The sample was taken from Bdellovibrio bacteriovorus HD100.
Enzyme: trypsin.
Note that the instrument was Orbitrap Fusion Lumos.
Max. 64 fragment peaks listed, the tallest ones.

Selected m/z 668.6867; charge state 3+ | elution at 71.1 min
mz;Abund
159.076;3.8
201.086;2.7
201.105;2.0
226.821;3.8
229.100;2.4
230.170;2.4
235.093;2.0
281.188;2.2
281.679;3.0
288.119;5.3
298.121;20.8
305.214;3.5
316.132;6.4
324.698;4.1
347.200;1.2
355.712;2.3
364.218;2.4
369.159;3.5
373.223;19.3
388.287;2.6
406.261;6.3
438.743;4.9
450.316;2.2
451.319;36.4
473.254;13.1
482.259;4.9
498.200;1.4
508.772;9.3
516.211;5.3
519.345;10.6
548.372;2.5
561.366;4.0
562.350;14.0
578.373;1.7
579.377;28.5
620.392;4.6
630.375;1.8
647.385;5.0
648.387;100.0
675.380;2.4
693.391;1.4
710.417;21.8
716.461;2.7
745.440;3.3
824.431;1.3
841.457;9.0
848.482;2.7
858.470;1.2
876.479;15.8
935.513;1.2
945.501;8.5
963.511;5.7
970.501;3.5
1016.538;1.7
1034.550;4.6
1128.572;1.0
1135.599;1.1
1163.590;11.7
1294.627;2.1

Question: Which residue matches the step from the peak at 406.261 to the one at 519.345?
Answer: Gap 113.084: leucine or isoleucine (L/I), residue mass 113.084.

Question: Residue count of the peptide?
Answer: 12 amino acid residues.

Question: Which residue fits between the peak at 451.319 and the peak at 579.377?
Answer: The spacing comes out at 128.058. That corresponds to glutamine (Q), residue mass 128.059.

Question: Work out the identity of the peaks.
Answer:
m/z 451.319: y1
m/z 579.377: y2
m/z 710.417: y3
m/z 355.712: y3 2+
m/z 841.457: y4
m/z 970.501: y5
m/z 1128.572: y7
m/z 406.261: b1
m/z 519.345: b2
m/z 648.387: b3
m/z 745.440: b4
m/z 876.479: b5
m/z 963.511: b6
m/z 1034.550: b7
m/z 1163.590: b8
m/z 1294.627: b9
m/z 561.366: y2-H2O
m/z 562.350: y2-NH3
m/z 281.679: y2-NH3 2+
m/z 693.391: y3-NH3
m/z 347.200: y3-NH3 2+
m/z 824.431: y4-NH3
m/z 630.375: b3-H2O
m/z 858.470: b5-H2O
m/z 945.501: b6-H2O
m/z 1016.538: b7-H2O
m/z 620.392: a3
m/z 848.482: a5
m/z 935.513: a6
m/z 1135.599: a8
m/z 159.076: SA internal
m/z 201.086: AE internal
m/z 201.105: PM-CO internal
m/z 229.100: PM internal
m/z 288.119: SAE internal
m/z 298.121: PMS-H2O internal
m/z 316.132: PMS internal
m/z 516.211: PMSAE internal
m/z 305.214: cleaved tag

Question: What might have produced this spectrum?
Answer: (+304.21)-TLEPMSAEMMQK(+304.21) [99%]

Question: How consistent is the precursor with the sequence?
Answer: The m/z should be 668.6868 in theory, so the error is -0.2 ppm.

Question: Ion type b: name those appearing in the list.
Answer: b1, b2, b3, b4, b5, b6, b7, b8 and b9.

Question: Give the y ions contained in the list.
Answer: y1, y2, y3, y4, y5 and y7.